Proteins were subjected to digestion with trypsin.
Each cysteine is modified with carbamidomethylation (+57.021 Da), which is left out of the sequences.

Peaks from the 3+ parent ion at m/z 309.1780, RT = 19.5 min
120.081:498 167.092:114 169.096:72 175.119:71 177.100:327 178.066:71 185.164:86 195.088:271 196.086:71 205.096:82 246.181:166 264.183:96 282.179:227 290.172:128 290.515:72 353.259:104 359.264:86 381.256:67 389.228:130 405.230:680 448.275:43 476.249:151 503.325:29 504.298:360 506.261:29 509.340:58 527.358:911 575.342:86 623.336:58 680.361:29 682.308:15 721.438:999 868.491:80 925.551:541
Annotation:
y(2): 246.181
y(3): 359.264
y(5): 527.358
y(5)(2+): 264.183
y(7): 721.438
y(8): 868.491
y(8)(3+): 290.172
b(2): 205.096
b(7): 680.361
a(2): 177.100
int. GH-CO: 167.092
int. PA: 169.096
int. GH: 195.088
int. PAL: 282.179
int. PALV: 381.256
immonium F: 120.081
Matches:
* GFGHPALVK (prob. 0.99)
Modifications: none
Mass error: -6.4 ppm
Matched intensity: 61%
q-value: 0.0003
Neutral mass: 924.512 Da
Order not fixed by the main ion series: G3-H4, P5-A6, V8-K9